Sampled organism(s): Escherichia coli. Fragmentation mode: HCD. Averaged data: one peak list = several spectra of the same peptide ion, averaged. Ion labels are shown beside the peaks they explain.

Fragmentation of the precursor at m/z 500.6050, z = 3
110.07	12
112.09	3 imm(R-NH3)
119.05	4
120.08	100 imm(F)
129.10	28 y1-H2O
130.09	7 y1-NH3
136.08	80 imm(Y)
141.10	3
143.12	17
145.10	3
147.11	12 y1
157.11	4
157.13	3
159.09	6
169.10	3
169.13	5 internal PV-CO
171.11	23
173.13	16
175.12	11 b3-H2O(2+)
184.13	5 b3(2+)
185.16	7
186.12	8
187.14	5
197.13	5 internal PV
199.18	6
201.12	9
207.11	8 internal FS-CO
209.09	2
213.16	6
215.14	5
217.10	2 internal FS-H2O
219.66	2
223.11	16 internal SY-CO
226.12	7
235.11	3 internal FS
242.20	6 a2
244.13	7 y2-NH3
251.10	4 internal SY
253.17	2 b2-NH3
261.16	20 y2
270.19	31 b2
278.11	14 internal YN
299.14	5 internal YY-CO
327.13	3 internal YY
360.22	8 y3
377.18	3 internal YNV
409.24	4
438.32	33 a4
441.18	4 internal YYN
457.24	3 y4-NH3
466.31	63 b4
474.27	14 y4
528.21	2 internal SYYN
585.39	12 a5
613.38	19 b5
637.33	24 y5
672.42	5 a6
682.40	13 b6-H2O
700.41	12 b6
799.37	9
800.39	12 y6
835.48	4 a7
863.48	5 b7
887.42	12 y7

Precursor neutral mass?
M = (m/z − 1.00728) × 3 = 1498.793 Da.

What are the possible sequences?
RIPVFSYYNVNK
Reliability: 99%

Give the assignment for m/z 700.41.
The peak at m/z 700.41 comes from b6, that is, the first 6 residues (RIPVFS), charge 1+.

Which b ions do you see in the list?
b2, b3, b4, b5, b6 and b7.